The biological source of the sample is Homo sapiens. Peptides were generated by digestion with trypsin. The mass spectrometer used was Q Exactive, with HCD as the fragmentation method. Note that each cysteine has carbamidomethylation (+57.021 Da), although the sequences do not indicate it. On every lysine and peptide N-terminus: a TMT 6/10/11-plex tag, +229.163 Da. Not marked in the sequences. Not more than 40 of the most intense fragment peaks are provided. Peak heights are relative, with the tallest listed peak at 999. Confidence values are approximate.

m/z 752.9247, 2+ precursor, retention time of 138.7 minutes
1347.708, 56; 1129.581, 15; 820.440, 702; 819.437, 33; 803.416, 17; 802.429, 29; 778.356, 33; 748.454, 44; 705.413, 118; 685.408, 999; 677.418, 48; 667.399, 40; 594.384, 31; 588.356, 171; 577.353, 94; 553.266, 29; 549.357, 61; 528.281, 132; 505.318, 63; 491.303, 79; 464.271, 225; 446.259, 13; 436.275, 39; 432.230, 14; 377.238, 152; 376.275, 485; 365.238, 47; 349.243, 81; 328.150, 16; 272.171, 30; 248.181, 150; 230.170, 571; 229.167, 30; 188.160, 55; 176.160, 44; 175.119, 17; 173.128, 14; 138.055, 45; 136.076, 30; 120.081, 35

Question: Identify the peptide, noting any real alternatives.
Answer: FSLQDPPN[Deamidated]K (prob. 0.99)

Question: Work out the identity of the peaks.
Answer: 376.275 [y1]; 491.303 [y2]; 588.356 [y3]; 685.408 [y4]; 377.238 [b1]; 464.271 [b2]; 577.353 [b3]; 705.413 [b4]; 820.440 [b5]; 1129.581 [b8]; 667.399 [y4-H2O]; 446.259 [b2-H2O]; 802.429 [b5-H2O]; 803.416 [b5-NH3]; 349.243 [a1]; 436.275 [a2]; 549.357 [a3]; 677.418 [a4]; 120.081 [imm F]; 230.170 [intact tag]

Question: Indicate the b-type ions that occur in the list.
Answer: b1, b2, b3, b4, b5 and b8.